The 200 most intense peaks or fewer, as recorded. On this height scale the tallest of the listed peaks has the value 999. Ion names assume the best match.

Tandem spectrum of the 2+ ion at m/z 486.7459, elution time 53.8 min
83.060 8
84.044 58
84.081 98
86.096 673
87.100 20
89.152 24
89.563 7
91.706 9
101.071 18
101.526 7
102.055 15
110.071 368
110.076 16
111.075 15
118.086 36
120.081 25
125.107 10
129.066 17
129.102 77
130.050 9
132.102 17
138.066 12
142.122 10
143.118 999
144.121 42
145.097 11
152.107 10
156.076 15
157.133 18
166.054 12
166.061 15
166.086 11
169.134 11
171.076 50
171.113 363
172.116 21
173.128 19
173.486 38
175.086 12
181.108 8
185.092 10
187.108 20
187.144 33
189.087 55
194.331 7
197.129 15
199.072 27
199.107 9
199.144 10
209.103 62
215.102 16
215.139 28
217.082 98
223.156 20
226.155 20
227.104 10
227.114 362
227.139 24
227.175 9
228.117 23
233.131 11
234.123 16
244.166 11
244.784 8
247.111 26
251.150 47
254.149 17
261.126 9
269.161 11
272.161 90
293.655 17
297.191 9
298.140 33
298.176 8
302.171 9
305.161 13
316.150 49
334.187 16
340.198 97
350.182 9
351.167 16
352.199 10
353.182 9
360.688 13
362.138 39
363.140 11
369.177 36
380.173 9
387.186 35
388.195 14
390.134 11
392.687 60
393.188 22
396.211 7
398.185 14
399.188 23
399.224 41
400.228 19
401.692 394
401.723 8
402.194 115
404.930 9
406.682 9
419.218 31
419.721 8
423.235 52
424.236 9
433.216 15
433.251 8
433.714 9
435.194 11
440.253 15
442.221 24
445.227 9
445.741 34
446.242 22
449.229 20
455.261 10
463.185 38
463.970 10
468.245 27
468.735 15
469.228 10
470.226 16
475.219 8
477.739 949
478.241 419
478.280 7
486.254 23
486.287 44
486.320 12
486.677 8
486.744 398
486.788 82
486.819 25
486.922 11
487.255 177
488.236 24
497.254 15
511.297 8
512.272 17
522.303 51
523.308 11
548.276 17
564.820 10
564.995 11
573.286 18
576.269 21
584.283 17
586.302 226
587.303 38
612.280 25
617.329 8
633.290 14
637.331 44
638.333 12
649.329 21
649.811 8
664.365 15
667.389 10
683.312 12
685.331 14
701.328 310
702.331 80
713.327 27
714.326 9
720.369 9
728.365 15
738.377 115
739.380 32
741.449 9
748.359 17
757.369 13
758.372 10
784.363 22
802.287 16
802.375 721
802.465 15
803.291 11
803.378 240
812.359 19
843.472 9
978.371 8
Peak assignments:
mz,ion
227.114,y2 +HA
340.198,y3 +L
586.302,y5 +VM(ox)
293.655,y5^2
701.328,y6 +D
351.167,y6^2
802.375,y7 +T
401.692,y7^2
171.113,b2 +GL
272.161,b3 +T
387.186,b4 +D
633.290,b6 +VM(ox)
442.221,b8^2 +LH
209.103,y2-H2O
423.235,y4-CH4SO
522.303,y5-CH4SO
637.331,y6-CH4SO
683.312,y6-H2O
738.377,y7-CH4SO
784.363,y7-H2O
392.687,y7-H2O^2
449.229,y8-H2O^2
254.149,b3-H2O
369.177,b4-H2O
468.245,b5-H2O
728.365,b7-H2O
433.216,b8-H2O^2
143.118,a2
244.166,a3
477.739,precursor-H2O^2
486.744,precursor^2
187.108,int(DV-CO)
187.144,int(LT-CO)
189.087,int(TD-CO)
197.129,int(LT-H2O)
199.072,int(TD-H2O)
215.102,int(DV)
215.139,int(LT)
217.082,int(TD)
223.156,int(LH-CO)
233.131,int(M(ox)L-CO)
247.111,int(VM(ox))
251.150,int(LH)
261.126,int(M(ox)L)
298.140,int(TDV-H2O)
316.150,int(TDV)
362.138,int(DVM(ox))
398.185,int(M(ox)LH)
463.185,int(TDVM(ox))
475.219,int(DVM(ox)L)
497.254,int(VM(ox)LH)
86.096,immonium L/I
110.071,immonium H
87.100,immonium L/I isotope
111.075,immonium H isotope
144.121,a2 isotope
172.116,b2 isotope
228.117,y2 isotope
363.140,int(DVM(ox)) isotope
393.188,y7-H2O^2 isotope
402.194,y7^2 isotope
424.236,y4-CH4SO isotope
433.714,b8-H2O^2 isotope
478.241,precursor-H2O^2 isotope
523.308,y5-CH4SO isotope
587.303,y5 isotope
638.333,y6-CH4SO isotope
702.331,y6 isotope
739.380,y7-CH4SO isotope
803.378,y7 isotope
Proposed peptide: GLTDVM(ox)LHA 99%
Modified residues: oxidation on M6 | Calculated mass: 971.4746 Da | Intensity explained: 80% | Protein: E3 ubiquitin-protein ligase HUWE1 (HUWE1, Q7Z6Z7) | Protein positions: 580-588 | Species: Homo sapiens | Observed mass: 971.477 Da | Residues whose order the peaks leave open: G1-L2, V5-M6

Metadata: Species of origin: Homo sapiens. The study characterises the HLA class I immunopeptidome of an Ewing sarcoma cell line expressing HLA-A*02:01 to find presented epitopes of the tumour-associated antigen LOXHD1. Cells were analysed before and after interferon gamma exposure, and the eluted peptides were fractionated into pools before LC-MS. Sample details: run type: fraction series; strain: SK-N-MC expressing HLA-A*02:01; material: cells; health: Ewing sarcoma; treatment: interferon gamma; dose: 100 IU/mL; time: 24 h; extract: HLA class I peptides (bb7.2 immunoprecipitation); fraction: 2. Protease digestion: not performed. MS/MS on Orbitrap Fusion, fragmentation by HCD.